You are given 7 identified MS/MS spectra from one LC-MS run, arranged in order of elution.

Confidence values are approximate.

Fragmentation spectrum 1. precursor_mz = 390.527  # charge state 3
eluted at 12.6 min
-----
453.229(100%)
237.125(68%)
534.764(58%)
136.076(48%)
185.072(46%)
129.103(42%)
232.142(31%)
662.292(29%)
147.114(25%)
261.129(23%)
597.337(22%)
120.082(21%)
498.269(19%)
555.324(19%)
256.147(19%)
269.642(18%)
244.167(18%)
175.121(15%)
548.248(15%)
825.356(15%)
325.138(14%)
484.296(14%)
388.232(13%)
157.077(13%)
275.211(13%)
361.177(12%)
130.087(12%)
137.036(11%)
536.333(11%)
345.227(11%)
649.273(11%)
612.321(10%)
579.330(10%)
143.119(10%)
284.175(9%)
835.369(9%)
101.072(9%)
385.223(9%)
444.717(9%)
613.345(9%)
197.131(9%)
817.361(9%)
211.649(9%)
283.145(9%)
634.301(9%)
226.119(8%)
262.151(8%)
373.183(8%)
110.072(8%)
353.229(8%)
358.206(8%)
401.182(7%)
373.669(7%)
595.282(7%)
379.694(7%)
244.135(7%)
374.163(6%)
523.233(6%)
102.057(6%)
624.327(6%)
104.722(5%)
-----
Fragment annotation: E immonium (102.057); F immonium (120.082); y1-18 (129.103); y1-17 (130.087); Y immonium (136.076); y1 (147.114); y4^2 (237.125); y2 (244.167); y3 (358.206); y6^2 (379.694); ERD internal (401.182); y7-17^2 (444.717); y7^2 (453.229); y8^2 (534.764); FERD internal (548.248); y5-17 (612.321)
Call: TYFERDNPK
Reliability: near certain, 99%
Lower-ranked matches: none in contention
Chemical formula: C52H76N14O17
Theoretical neutral mass: 1168.5513 Da
Protein: Tfp pilus assembly protein PilF (C3Y92_18375, A0A4P6HQM7)

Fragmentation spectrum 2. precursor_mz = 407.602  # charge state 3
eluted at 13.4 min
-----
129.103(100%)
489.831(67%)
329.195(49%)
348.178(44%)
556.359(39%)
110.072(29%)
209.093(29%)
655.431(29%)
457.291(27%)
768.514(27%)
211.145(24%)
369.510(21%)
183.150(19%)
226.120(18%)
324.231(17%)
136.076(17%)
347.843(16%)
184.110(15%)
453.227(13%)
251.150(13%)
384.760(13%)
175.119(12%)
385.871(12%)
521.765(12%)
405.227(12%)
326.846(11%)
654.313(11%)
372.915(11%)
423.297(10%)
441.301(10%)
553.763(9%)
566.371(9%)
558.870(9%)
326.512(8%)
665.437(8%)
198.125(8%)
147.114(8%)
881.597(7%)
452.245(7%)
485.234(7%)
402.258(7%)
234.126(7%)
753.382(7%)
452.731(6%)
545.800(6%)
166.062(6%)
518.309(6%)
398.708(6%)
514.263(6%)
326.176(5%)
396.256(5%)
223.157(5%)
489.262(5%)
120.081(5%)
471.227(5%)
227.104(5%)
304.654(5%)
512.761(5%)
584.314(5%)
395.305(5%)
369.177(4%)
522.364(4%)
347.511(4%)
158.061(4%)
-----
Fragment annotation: y1 (175.119); b2-17 (226.120); PLL internal (324.231); y3 (329.195); y7^2 (384.760); PLLV internal (423.297); y8^2 (441.301); y4 (457.291); y9^2 (489.831); y5 (556.359); b5 (566.371); y6 (655.431); b6 (665.437); y7 (768.514); y8 (881.597)
Call: NKPLLVVKPGR
Reliability: near certain, 99%
Lower-ranked matches: none in contention
Chemical formula: C56H101N17O13
Theoretical neutral mass: 1219.7765 Da
Protein: GNAT family N-acetyltransferase (C3Y92_15155, A0A4P6HP76)

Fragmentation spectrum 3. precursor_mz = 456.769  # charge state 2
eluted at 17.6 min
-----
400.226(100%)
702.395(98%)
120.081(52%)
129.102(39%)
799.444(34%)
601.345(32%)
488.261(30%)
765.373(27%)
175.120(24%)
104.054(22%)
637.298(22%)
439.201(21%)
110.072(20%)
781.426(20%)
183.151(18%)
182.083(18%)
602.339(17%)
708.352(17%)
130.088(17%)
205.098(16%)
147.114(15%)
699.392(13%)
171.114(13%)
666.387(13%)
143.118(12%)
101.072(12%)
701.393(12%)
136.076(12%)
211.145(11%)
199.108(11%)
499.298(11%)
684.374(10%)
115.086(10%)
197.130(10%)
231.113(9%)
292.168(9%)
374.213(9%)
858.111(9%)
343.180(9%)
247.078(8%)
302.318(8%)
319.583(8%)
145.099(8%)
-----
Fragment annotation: Q immonium (101.072); PT-28 internal (171.114); y1 (175.120); a2 (183.151); PT internal (199.108); b2 (211.145); y3 (374.213); y7^2 (400.226); y4 (488.261); y5 (601.345); y6 (702.395); y7 (799.444)
Call: LPTLNQAR
Reliability: near certain, 99%
Lower-ranked matches: none in contention
Chemical formula: C39H69N13O12
Theoretical neutral mass: 911.5189 Da
Protein: Two-component system response regulator (C3Y92_05540, A0A4P6HHX1)

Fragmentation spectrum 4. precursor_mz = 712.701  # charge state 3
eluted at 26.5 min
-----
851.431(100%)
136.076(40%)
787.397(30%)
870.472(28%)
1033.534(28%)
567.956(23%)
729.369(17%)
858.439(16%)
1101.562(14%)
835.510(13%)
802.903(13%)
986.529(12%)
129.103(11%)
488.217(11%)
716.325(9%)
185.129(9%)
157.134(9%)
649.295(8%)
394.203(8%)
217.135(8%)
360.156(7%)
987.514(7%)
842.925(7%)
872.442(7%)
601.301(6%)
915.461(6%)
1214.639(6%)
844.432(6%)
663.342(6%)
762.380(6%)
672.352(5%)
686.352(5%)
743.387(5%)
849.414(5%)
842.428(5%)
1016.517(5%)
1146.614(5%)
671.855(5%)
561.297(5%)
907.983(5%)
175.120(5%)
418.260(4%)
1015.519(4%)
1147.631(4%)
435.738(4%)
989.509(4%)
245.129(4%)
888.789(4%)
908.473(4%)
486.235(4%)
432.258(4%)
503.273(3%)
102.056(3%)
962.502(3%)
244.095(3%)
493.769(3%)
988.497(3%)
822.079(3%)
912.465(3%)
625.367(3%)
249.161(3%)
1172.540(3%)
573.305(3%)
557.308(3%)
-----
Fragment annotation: E immonium (102.056); y1-18 (129.103); y7^2 (418.260); b5 (557.308); y5 (625.367); b6 (743.387); y7 (835.510); a7 (844.432); b7 (872.442); b10 (1172.540)
Call: VRVDSWEDGQEPILHVEK
Reliability: very likely, 90%
Lower-ranked matches: none in contention
Chemical formula: C94H146N26O31
Theoretical neutral mass: 2135.0647 Da
Protein: Acyl-CoA dehydrogenase (C3Y92_01775, A0A4P6HGH3)

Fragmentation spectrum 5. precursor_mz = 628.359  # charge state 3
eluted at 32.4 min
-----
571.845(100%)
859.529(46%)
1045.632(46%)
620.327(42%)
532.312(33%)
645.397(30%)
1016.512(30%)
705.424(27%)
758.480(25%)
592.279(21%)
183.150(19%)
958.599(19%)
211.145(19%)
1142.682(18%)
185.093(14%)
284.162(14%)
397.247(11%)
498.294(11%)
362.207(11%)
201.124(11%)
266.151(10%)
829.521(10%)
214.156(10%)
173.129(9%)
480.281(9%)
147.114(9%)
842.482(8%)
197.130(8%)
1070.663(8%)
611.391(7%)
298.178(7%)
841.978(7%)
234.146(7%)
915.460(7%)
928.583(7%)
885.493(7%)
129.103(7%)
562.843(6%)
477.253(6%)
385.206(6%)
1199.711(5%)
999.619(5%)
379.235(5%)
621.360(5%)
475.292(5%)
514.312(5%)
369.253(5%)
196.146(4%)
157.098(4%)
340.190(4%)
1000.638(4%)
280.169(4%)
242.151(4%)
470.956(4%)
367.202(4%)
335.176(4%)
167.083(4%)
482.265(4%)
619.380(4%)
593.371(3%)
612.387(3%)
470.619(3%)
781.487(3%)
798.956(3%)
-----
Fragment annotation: y1-18 (129.103); y1 (147.114); a2 (173.129); b2 (201.124); y14^2 (705.424); y7 (758.480); y8 (829.521); y17^2 (841.978); y17^2+i (842.482); y18^2 (885.493); y9 (928.583); y10 (999.619); y11 (1070.663); y12 (1199.711)
Call: LSSGEPLEAAVAAEKLAVK
Reliability: near certain, 99%
Lower-ranked matches: none in contention
Chemical formula: C83H143N21O28
Theoretical neutral mass: 1882.0411 Da
Protein: Periplasmic chaperone PpiD (C3Y92_03140, A0A4P6HMG5)

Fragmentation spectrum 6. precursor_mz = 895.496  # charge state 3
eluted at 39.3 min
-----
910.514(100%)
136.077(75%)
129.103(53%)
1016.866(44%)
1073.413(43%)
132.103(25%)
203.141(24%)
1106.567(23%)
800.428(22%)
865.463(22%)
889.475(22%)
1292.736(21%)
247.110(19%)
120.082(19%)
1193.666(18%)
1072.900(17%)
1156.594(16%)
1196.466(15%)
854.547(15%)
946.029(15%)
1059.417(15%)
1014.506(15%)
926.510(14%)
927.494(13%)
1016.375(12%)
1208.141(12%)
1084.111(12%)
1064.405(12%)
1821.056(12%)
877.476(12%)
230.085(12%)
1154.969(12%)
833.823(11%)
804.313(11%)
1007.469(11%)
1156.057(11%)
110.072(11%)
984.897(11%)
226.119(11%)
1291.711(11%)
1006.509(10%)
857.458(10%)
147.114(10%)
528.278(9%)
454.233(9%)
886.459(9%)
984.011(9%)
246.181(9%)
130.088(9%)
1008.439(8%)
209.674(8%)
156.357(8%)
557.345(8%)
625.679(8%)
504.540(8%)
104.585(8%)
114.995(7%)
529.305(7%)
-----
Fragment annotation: H immonium (110.072); F immonium (120.082); Y immonium (136.077); b2-17 (226.119); y5 (557.345); y8 (854.547); b8 (865.463); y17^2 (910.514); y18^2 (946.029); y11 (1193.666); y12 (1292.736)
Call: KNYIGAFAPPYAVVSDHALLATLPR
Reliability: very likely, 90%
Lower-ranked matches: none in contention
Chemical formula: C126H194N32O33
Theoretical neutral mass: 2683.4486 Da
Protein: 3-dehydroquinate synthase (aroB, A0A4P6HLM8)

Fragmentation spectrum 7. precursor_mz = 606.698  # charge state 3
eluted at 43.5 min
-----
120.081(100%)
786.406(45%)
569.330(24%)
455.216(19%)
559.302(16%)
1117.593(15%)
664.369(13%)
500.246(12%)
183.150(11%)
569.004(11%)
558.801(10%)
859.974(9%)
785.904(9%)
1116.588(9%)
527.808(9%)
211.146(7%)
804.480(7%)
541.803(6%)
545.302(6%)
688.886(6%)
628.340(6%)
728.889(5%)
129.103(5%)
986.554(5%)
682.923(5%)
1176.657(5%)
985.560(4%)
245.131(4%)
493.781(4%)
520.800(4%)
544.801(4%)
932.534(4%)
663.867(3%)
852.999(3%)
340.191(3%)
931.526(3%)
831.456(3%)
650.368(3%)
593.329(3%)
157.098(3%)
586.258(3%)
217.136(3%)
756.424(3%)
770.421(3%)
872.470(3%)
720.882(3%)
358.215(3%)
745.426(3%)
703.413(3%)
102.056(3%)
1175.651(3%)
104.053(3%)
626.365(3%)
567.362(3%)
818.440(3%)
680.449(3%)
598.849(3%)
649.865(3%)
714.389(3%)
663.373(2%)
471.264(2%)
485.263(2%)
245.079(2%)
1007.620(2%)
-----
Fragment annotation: y1-18 (129.103); a2 (183.150); b2 (211.146); y5 (567.362); y16^3 (569.004); b12^2 (626.365); y6 (680.449); y13^2 (682.923); y15^2 (804.480); y16^2 (852.999); y9 (1007.620)
Call: LPGWATGKDVILHLLGK
Reliability: very likely, 90%
Lower-ranked matches: none in contention
Chemical formula: C86H140N22O21
Theoretical neutral mass: 1817.0563 Da
Protein: Aconitate hydratase A (C3Y92_03145, A0A4P6HY93)
Likely also present: VGGDISIMLLDKASLER (3+), giving b2 (157.098); y6 (703.413); y7 (818.440); y8 (931.526); y10 (1175.651)

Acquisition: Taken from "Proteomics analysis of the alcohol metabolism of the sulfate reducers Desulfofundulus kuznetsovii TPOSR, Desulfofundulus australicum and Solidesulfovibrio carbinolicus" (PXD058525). The sample: material: cells; genotype: wild type; treatment: electron donor: methanol; dose: 20 mM; medium: sulfate basal medium with cobalt and vitamin B12; time: mid-exponential phase. Cleaved with trypsin. The peptide ions were fragmented by HCD; the mass spectrometer was Orbitrap Exploris 480.